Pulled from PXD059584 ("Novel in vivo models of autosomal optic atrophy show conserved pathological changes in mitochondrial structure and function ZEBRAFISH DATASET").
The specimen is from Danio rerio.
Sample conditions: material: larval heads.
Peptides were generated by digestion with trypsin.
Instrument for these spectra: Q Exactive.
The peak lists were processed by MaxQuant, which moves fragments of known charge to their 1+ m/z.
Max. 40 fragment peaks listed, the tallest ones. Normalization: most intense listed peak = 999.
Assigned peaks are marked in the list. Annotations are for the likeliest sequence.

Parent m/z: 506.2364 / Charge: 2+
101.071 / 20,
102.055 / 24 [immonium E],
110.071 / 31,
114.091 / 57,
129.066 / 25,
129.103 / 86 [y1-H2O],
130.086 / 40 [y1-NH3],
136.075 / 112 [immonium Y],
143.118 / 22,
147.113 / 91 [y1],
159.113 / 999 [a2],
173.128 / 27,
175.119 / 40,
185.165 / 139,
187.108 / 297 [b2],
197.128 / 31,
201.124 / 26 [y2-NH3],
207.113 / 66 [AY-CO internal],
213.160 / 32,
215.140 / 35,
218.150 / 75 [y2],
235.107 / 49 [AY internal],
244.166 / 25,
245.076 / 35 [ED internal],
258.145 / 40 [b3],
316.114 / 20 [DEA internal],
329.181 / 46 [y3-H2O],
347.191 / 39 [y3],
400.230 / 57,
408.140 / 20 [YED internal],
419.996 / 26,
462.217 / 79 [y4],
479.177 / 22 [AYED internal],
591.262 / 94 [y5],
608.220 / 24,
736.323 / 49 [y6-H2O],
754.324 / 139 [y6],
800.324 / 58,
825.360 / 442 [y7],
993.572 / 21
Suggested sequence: SVAYEDEAK (firm)
Modified residues: none
Elemental formula: C43H66N10O18
Precursor mass error: +2.6 ppm
Share of listed intensity explained: 81%
Bonds covered: 7 of 8
Protein: Titin isoform X1 (ttn.1, A0AC58GHJ4)
Location: 6175-6183
Species: Danio rerio
Measured neutral mass: 1010.458 Da